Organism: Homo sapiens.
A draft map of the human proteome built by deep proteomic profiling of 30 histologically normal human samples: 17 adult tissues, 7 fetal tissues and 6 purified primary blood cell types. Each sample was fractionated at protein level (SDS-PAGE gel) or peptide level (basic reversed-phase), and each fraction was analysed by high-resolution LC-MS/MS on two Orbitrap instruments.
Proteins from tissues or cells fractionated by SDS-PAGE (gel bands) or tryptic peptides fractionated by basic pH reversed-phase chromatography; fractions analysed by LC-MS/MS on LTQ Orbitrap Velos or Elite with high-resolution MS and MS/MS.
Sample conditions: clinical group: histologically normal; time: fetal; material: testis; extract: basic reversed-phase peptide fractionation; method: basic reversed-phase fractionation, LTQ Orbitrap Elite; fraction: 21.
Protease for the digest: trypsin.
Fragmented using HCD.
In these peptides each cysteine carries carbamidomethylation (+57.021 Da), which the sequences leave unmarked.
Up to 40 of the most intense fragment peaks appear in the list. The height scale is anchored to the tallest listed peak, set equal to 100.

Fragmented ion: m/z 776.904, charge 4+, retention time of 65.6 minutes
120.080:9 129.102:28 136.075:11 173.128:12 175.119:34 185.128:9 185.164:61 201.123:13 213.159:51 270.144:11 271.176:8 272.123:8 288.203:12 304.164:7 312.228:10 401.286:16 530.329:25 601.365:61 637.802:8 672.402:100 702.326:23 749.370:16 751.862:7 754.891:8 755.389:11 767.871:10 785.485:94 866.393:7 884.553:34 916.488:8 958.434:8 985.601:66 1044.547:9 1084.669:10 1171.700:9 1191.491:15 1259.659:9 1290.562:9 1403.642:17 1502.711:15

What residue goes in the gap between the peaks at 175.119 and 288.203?
Peak-to-peak difference 113.084; matches leucine or isoleucine (L/I), residue mass 113.084.

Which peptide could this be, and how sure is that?
VLVDM[Oxidation]SRVQDDEVGDGTTSVTVLAAELLR (confident, 99%)

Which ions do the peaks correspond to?
VT-CO internal	173.13
y1	175.12
LA internal	185.13
a2	185.16
VT internal	201.12
b2	213.16
y2-NH3	271.18
VGD internal	272.12
y2	288.20
b3	312.23
y3	401.29
y4	530.33
y5	601.37
b11 2+	637.80
y6	672.40
b12 2+	702.33
b13 2+	751.86
y7	785.49
b16 2+	866.39
y8	884.55
b8	916.49
b18-H2O 2+	958.43
y9	985.60
b9	1044.55
y10	1084.67
y11	1171.70
b12	1403.64
b13	1502.71

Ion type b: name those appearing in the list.
b2, b3, b8, b9, b11, b12, b13 and b16.

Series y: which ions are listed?
y1, y2, y3, y4, y5, y6, y7, y8, y9, y10 and y11.

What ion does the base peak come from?
The annotation at m/z 672.402 is y6, which stands for the last 6 residues (AAELLR), charge 1+.